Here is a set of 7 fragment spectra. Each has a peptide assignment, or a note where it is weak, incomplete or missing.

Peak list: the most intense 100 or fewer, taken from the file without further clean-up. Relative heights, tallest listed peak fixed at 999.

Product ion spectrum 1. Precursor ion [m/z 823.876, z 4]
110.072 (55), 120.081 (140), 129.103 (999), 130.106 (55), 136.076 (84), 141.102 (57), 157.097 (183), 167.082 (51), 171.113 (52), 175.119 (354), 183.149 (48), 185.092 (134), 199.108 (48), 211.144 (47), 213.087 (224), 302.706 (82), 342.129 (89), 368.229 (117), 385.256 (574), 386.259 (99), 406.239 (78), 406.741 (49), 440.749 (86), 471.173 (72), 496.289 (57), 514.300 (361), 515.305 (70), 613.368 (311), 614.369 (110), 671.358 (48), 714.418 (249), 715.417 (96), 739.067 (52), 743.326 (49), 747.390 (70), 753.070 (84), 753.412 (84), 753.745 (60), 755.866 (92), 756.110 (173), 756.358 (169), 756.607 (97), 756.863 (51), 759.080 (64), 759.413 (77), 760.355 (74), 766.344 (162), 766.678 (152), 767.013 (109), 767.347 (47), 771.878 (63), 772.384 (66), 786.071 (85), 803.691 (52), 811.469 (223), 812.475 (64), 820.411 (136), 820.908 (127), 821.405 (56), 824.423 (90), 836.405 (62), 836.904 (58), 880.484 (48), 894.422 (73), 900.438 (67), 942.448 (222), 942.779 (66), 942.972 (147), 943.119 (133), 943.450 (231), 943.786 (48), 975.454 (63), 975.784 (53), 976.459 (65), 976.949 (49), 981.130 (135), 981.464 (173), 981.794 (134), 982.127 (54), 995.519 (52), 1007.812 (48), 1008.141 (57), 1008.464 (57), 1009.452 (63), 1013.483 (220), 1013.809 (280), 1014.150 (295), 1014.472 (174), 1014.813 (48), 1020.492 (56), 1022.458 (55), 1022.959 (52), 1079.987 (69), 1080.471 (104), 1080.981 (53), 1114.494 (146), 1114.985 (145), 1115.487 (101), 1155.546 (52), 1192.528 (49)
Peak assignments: 120.08 (immonium F); 129.10 (a2); 130.11 (a2 M+1); 157.10 (b2); 167.08 (internal-PS-H2O); 171.11 (internal-PT-CO); 175.12 (y1); 183.15 (internal-PL-CO); 185.09 (internal-PS); 199.11 (internal-PT); 211.14 (internal-PL); 213.09 (internal-PD); 342.13 (internal-PDE); 368.23 (y3-NH3); 385.26 (y3); 386.26 (y3 M+1); 406.24 (y7^2+); 406.74 (y7^2+ M+1); 440.75 (y8-H3PO4^2+); 471.17 (internal-PDEE); 496.29 (y4-H2O); 514.30 (y4); 515.31 (y4 M+1); 613.37 (y5); 614.37 (y5 M+1); 714.42 (y6); 715.42 (y6 M+1); 811.47 (y7); 812.48 (y7 M+1); 880.48 (y8-H3PO4); 995.52 (y9-H3PO4); 1020.49 (b18^2+); 1155.55 (y10-H3PO4); 1192.53 (b21-H3PO4^2+)
Assignment: GVPDEELFISRPRPSDEDC(+57.02)DS(+79.97)PTVEPLR, 90%
Mods: carbamidomethylation on C19 and phosphorylation on S21 | Elemental formula: C136H215N38O53PS | Theoretical neutral mass: 3291.4755 Da | Order taken from the database: G1-V2, P3-D18, C19-S21, P26-L27

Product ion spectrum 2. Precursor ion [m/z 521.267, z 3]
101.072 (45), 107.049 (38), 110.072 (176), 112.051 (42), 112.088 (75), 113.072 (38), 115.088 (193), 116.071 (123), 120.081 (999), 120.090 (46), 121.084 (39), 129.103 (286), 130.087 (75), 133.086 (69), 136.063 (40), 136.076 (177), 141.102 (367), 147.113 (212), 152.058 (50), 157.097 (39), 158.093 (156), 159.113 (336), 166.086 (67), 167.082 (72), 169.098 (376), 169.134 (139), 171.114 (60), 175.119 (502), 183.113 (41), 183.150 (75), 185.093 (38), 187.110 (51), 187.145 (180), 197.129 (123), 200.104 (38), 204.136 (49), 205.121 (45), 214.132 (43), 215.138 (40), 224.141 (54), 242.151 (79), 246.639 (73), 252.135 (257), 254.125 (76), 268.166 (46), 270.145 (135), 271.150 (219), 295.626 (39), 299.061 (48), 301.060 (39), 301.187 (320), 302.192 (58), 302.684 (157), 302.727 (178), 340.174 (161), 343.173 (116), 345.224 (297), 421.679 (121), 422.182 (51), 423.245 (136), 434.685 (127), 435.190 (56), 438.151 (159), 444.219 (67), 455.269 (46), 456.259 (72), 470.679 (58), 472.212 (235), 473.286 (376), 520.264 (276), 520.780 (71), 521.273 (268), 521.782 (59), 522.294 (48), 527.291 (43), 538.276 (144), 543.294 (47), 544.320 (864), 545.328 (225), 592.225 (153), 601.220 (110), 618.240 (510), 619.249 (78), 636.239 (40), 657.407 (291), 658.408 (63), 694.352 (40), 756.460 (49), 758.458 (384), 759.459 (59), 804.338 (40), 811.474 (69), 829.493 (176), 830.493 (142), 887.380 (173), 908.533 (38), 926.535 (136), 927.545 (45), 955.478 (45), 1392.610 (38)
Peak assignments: 101.07 (immonium Q); 112.09 (immonium R-NH3); 158.09 (y1-NH3); 175.12 (y1); 252.14 (internal-TPA-H2O); 254.13 (b2-NH3); 270.15 (internal-TPA); 271.15 (b2); 340.17 (b3-H3PO4); 345.22 (y3); 438.15 (b3); 455.27 (y9-NH3^2+); 456.26 (y4-NH3); 473.29 (y4); 527.29 (y5-NH3); 538.28 (b5-H3PO4); 544.32 (y5); 545.33 (y5 M+1); 618.24 (b5-H2O); 619.25 (b5-H2O M+1); 636.24 (b5); 657.41 (y6); 658.41 (y6 M+1); 694.35 (b13^2+); 758.46 (y7); 759.46 (y7 M+1); 804.34 (b7); 811.47 (y8-H2O); 829.49 (y8); 830.49 (y8 M+1); 887.38 (b8-H2O); 908.53 (y9-H2O); 926.54 (y9); 927.55 (y9 M+1)
Assignment: NRS(+79.97)PTPATLAQGLR, 99%
Mods: phosphorylation on S3 | Elemental formula: C62H109N22O23P | Theoretical neutral mass: 1560.7774 Da | Order taken from the database: N1-R2, P4-T5, G12-L13

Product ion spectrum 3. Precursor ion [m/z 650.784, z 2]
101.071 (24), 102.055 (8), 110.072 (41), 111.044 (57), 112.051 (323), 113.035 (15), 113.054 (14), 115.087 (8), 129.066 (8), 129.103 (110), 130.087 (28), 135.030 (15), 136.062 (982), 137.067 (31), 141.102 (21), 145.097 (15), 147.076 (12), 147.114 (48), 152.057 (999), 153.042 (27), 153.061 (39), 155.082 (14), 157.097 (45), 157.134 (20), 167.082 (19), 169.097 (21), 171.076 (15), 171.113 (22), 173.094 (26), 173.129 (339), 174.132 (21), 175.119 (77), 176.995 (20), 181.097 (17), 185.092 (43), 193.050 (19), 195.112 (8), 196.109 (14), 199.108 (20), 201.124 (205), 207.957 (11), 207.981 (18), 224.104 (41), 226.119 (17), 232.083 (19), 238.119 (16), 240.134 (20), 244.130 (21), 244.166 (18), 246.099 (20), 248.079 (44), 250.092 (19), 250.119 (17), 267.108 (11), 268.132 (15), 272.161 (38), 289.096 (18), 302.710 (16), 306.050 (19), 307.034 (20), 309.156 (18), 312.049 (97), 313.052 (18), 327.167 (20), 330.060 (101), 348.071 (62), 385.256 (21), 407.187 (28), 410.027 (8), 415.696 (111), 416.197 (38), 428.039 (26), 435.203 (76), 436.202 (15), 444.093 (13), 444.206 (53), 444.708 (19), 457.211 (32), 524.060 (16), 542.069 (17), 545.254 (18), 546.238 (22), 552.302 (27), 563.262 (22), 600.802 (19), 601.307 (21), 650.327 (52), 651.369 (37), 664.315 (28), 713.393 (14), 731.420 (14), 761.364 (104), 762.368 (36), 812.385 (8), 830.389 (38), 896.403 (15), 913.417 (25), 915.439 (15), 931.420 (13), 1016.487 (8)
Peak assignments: 101.07 (immonium Q); 129.10 (y1-H2O); 130.09 (y1-NH3); 147.11 (y1); 173.13 (a2); 174.13 (a2 M+1); 201.12 (b2); 244.17 (a3); 272.16 (b3); 309.16 (internal-PTQ-H2O); 327.17 (internal-PTQ); 415.70 (y7-H3PO4^2+); 416.20 (y7-H3PO4^2+ M+1); 435.20 (y3); 436.20 (y3 M+1); 545.25 (y4-H2O); 546.24 (y4-NH3); 563.26 (y4); 664.32 (y5); 761.36 (y6); 762.37 (y6 M+1); 830.39 (y7-H3PO4)
Assignment: SLATS(+79.97)PTQC(+57.02)QK, 95%
Mods: phosphorylation on S5 and carbamidomethylation on C9 | Elemental formula: C49H86N15O22PS | Theoretical neutral mass: 1299.5530 Da | Order taken from the database: S1-L2, T4-S5, C9-Q10

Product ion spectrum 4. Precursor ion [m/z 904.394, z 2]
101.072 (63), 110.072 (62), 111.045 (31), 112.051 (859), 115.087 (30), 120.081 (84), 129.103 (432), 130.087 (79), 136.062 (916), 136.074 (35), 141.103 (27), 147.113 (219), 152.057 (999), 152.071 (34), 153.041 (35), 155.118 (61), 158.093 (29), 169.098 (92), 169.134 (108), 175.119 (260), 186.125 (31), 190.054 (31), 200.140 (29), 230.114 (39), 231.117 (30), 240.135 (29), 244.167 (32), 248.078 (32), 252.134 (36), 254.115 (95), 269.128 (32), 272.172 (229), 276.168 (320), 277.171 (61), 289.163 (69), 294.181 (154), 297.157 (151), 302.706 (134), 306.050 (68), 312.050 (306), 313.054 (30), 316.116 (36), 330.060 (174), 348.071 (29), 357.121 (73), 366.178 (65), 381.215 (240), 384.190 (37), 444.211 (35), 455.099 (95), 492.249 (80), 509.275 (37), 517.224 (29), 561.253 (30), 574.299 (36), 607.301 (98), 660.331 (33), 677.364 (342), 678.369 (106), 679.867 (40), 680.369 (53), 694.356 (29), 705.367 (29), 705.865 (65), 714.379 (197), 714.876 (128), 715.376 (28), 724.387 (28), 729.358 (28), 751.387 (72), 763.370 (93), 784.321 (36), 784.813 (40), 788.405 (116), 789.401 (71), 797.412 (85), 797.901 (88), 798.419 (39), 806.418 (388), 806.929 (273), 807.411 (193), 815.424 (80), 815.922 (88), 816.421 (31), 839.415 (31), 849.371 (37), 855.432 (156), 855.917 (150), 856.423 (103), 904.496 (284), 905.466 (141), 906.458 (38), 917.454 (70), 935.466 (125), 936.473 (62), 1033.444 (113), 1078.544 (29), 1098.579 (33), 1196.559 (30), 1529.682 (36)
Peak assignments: 101.07 (immonium Q); 120.08 (immonium F); 129.10 (y1-H2O); 130.09 (y1-NH3); 147.11 (y1); 254.12 (b3-H3PO4); 294.18 (y2); 381.22 (y3); 492.25 (y4-NH3); 509.28 (y4); 517.22 (b9-H3PO4^2+); 660.33 (y6-NH3); 677.36 (y6); 678.37 (y6 M+1); 679.87 (y12-H3PO4^2+); 680.37 (y12-H3PO4^2+ M+1); 763.37 (y13-H2O^2+); 788.41 (y7-NH3); 1033.44 (b9-H3PO4)
Assignment: S(+79.97)PSRQS(+79.97)TVQPAQSFK, 55%; S(+79.97)PSRQST(+79.97)VQPAQSFK, 20%; SPS(+79.97)RQS(+79.97)TVQPAQSFK, 10%; SPS(+79.97)RQST(+79.97)VQPAQSFK, 5%
Localization is not certain.

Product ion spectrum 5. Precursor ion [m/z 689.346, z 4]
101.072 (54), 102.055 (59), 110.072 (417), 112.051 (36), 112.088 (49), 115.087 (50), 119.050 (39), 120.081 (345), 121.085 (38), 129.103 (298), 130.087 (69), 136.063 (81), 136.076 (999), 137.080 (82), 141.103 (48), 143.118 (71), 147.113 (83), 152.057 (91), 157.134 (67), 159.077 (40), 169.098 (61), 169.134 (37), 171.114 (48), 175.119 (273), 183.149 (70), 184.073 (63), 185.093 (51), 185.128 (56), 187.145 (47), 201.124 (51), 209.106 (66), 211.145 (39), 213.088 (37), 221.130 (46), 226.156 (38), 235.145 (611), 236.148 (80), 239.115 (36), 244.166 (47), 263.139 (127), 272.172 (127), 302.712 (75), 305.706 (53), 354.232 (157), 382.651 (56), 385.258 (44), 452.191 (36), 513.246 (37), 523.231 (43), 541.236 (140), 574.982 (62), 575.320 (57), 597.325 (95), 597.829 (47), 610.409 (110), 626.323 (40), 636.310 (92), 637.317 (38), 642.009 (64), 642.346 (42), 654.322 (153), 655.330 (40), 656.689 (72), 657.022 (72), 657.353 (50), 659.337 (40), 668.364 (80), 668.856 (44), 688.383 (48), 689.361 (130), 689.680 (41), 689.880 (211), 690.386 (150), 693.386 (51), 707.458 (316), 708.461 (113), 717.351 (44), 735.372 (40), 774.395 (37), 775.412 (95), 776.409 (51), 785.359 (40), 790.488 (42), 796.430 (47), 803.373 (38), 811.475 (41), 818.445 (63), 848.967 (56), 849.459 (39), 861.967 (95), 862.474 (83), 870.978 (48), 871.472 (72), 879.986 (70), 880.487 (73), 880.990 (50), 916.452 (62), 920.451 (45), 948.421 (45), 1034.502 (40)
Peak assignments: 110.07 (immonium H); 112.09 (immonium R-NH3); 136.08 (immonium Y); 137.08 (immonium Y M+1); 157.13 (internal-AL-CO); 159.08 (internal-GT); 175.12 (y1); 183.15 (internal-LP-CO); 185.13 (internal-AL); 211.15 (internal-LP); 226.16 (internal-PK); 235.15 (a2); 236.15 (a2 M+1); 239.12 (internal-TH); 263.14 (b2); 272.17 (y2); 305.71 (y5^2+); 354.23 (y6^2+); 385.26 (y3); 610.41 (y5); 654.32 (b13-H2O^2+); 707.46 (y6); 708.46 (y6 M+1); 785.36 (b8-H2O); 790.49 (y7-H3PO4); 803.37 (b8); 870.98 (y16-H3PO4^2+); 871.47 (y16-H3PO4^2+ M+1); 916.45 (b9)
Assignment: YVSGTSHALPPTNTHTTTT(+79.97)PPKLPR, 50%; YVSGTSHALPPT(+79.97)NTHTTTTPPKLPR, 10%; YVSGTSHALPPTNTHT(+79.97)TTTPPKLPR, 10%; YVSGTSHALPPTNT(+79.97)HTTTTPPKLPR, 5%
Localization is not certain.

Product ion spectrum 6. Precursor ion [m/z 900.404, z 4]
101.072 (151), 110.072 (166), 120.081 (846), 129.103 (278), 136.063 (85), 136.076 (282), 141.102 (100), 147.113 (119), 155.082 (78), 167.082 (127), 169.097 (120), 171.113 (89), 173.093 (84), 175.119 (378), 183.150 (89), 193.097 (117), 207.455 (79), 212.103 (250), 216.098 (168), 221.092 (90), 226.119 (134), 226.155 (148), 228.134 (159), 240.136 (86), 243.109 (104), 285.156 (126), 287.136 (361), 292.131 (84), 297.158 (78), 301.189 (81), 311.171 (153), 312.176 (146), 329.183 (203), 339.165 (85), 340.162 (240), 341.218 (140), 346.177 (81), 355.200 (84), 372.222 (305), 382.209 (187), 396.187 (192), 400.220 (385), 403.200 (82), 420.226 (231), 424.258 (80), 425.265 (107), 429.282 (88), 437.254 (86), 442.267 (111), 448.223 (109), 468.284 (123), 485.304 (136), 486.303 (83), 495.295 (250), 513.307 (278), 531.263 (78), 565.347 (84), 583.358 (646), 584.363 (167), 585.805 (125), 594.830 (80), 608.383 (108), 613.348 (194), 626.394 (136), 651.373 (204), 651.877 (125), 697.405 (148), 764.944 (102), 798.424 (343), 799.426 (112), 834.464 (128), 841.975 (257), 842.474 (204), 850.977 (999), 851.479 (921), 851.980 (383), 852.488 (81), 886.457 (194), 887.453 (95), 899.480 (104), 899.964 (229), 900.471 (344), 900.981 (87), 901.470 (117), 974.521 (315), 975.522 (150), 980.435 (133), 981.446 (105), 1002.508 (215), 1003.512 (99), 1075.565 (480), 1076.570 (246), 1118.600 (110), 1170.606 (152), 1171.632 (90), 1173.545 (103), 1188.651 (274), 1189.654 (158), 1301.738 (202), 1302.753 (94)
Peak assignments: 101.07 (immonium Q); 110.07 (immonium H); 120.08 (immonium F); 136.08 (immonium Y); 175.12 (y1); 226.12 (internal-PAG); 228.13 (b3); 285.16 (b4); 292.13 (internal-GYA); 297.16 (internal-PQA); 340.16 (internal-QPN); 420.23 (a5); 425.27 (y3); 448.22 (b5); 585.81 (y11^2+); 613.35 (y5); 798.42 (y7); 799.43 (y7 M+1); 1002.51 (y9); 1003.51 (y9 M+1); 1170.61 (y11)
Assignment: GGLGYQPNQYGMS(+79.97)PQAPHGYASSPAGFGQSTLHR, 30%; GGLGYQPNQYGMSPQAPHGYASS(+79.97)PAGFGQSTLHR, 25%; GGLGYQPNQYGMSPQAPHGY(+79.97)ASSPAGFGQSTLHR, 15%; GGLGYQPNQY(+79.97)GMSPQAPHGYASSPAGFGQSTLHR, 10%
Localization is not certain.

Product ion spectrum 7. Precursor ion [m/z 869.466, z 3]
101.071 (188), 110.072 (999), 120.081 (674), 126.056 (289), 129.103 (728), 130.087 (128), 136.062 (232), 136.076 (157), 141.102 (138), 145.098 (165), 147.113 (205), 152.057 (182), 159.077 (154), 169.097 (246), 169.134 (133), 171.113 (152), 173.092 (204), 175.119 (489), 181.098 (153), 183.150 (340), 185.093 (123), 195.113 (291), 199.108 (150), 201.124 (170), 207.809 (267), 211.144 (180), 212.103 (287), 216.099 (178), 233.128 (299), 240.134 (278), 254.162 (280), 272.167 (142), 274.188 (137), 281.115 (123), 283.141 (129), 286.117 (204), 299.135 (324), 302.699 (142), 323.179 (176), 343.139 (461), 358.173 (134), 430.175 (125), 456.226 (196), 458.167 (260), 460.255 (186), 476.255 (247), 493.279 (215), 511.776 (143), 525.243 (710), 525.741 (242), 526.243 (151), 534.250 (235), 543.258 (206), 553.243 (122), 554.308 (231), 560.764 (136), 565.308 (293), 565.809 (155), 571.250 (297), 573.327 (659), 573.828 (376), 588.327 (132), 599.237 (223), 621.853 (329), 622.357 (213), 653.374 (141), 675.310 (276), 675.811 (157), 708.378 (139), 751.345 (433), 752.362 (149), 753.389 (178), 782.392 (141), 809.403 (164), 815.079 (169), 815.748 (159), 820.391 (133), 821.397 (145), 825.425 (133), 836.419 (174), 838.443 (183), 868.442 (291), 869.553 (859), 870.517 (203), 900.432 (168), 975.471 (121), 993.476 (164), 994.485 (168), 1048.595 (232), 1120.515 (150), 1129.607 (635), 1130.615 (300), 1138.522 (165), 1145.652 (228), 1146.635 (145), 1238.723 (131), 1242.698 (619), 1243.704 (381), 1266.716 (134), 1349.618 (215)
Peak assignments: 101.07 (immonium Q); 129.10 (y1-H2O); 130.09 (y1-NH3); 147.11 (y1); 525.24 (b9-H2O^2+); 525.74 (b9-H2O^2+ M+1); 526.24 (b9-H2O^2+ M+2); 534.25 (b9^2+); 554.31 (b5-H3PO4); 560.76 (b10-H2O^2+); 573.33 (y11^2+); 573.83 (y11^2+ M+1); 621.85 (y12^2+); 622.36 (y12^2+ M+1); 653.37 (b6-H3PO4); 751.35 (b6); 838.44 (y8); 1048.60 (y10); 1120.52 (b10-H2O); 1129.61 (b21^2+); 1138.52 (b10); 1145.65 (y11); 1242.70 (y12); 1243.70 (y12 M+1); 1266.72 (b12-H3PO4)
Assignment: RTNS(+79.97)IVSQTAILPPPISTTVTTTK, 70%; RT(+79.97)NSIVSQTAILPPPISTTVTTTK, 15%
Localization is not certain.

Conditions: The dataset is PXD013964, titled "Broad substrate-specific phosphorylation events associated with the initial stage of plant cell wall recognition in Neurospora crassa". The sample analysed here came from Neurospora crassa. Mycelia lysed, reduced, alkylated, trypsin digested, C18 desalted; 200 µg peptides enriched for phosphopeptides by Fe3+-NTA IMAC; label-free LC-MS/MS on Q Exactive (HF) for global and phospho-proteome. Proteolytic enzyme: trypsin.